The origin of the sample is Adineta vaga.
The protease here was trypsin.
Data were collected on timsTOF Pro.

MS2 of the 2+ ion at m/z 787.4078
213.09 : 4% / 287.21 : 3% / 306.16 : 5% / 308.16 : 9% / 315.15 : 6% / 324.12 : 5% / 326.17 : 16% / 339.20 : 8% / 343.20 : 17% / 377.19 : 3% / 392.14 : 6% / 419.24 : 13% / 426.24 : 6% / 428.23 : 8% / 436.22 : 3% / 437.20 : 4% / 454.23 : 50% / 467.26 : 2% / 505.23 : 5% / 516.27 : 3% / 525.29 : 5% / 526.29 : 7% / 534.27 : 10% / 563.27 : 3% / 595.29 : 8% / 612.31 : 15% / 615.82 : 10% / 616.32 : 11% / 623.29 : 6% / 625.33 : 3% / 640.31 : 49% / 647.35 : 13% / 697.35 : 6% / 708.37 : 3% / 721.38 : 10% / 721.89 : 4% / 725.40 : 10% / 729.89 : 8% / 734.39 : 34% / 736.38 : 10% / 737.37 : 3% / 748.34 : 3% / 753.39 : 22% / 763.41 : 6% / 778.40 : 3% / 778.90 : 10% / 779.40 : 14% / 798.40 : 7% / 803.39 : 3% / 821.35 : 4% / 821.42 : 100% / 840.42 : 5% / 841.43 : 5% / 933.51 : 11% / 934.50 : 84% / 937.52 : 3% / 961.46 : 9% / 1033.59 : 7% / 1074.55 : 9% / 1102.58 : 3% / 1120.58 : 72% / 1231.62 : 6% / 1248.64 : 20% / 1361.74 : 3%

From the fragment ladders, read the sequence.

The neutral mass calculated from the precursor m/z 787.4078 and charge 2+ is 1572.801 Da.

The y ions, taken from the C-terminus, build up from water plus a proton (19.018):
y2 306.16: +287.14 = a gap, perhaps M + R, or T + W
y3 419.24: +113.08 = L/I
y4 534.27: +115.03 = D
y5 647.35: +113.08 = L/I
y6 734.39: +87.04 = S
y7 821.42: +87.03 = S
y8 934.50: +113.08 = L/I
y9 1120.58: +186.08 = W
y10 1248.64: +128.06 = Q
Gap between the last y ion and the whole peptide (MH+): 325.17 = an unresolved gap

b series, N-terminal end first, starting from the mass of a proton (1.007):
b2 213.09: +212.08 = a gap, perhaps D + P
b3 326.17: +113.08 = L/I
b4 454.23: +128.06 = Q
b5 640.31: +186.08 = W
b6 753.39: +113.08 = L/I
b7 840.42: +87.03 = S

What the steps support is [gap 212.08]LQWLSSLDL[gap 287.14]; they leave the rest open. L = Leu or Ile.

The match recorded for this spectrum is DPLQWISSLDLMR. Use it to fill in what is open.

212.08 Da is DP, whose residues add up to 212.080.
287.14 Da is MR, whose residues add up to 287.142.
Total: 1572.797 Da calculated, 1572.801 Da from the precursor.

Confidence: 99%
Fragment annotation: 213.09 is b_2, 306.16 is y_2, 308.16 is b_3-H2O, 315.15 is int QW, 326.17 is b_3, 339.20 is int PLQ, 419.24 is y_3, 426.24 is a_4, 428.23 is int LQW, 436.22 is b_4-H2O, 437.20 is b_4-NH3, 454.23 is b_4, 525.29 is int PLQW, 534.27 is y_4, 612.31 is a_5, 615.82 is y_10-H2O++, 616.32 is y_10-H2O++ 13C, 623.29 is b_5-NH3, 640.31 is b_5, 647.35 is y_5, 721.38 is y_12-NH3++, 725.40 is a_6, 729.89 is y_12++, 734.39 is y_6, 753.39 is b_6, 778.40 is p-H2O++, 778.90 is p-NH3++, 779.40 is p-NH3++ 13C, 821.42 is y_7, 840.42 is b_7, 934.50 is y_8, 1102.58 is y_9-H2O, 1120.58 is y_9, 1231.62 is y_10-NH3, 1248.64 is y_10